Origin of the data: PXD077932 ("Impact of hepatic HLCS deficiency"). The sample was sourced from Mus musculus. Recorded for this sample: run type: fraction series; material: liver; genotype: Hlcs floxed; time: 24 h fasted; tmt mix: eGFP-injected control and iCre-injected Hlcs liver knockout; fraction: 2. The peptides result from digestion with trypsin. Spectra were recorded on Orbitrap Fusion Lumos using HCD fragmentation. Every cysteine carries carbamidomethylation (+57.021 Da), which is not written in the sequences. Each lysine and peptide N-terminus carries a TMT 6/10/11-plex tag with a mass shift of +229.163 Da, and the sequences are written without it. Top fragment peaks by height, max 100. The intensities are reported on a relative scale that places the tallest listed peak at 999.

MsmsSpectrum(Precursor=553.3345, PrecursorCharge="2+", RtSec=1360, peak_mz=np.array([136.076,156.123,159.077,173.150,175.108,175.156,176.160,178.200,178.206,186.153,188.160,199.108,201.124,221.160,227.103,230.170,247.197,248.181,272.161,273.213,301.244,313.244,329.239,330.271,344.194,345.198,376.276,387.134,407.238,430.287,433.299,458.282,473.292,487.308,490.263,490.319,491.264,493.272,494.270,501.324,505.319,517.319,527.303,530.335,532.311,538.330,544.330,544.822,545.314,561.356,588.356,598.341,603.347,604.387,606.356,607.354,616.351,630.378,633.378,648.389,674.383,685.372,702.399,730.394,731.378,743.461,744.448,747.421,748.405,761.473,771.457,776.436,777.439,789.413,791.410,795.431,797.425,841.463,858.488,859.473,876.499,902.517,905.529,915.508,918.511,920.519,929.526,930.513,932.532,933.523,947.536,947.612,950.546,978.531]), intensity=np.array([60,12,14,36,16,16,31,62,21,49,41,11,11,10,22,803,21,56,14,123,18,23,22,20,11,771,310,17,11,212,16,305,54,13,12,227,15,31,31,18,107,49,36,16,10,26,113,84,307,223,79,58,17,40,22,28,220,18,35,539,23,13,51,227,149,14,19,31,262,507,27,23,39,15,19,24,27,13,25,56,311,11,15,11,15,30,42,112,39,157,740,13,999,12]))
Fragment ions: 230.170 is whole tag, 648.389 is y5, 376.276 is y1, 545.314 is b3, 458.282 is b2, 730.394 is b6, 561.356 is y4, 430.287 is a2, 544.330 is precursor-H2O^2, 544.822 is precursor-NH3^2, 702.399 is a6, 517.319 is a3, 777.439 is y6, 527.303 is b3-H2O, 329.239 is b1, 301.244 is a1, 630.378 is y5-H2O, 487.308 is y3-NH3
Potential peptides:
#1 VESGGAK, 0.65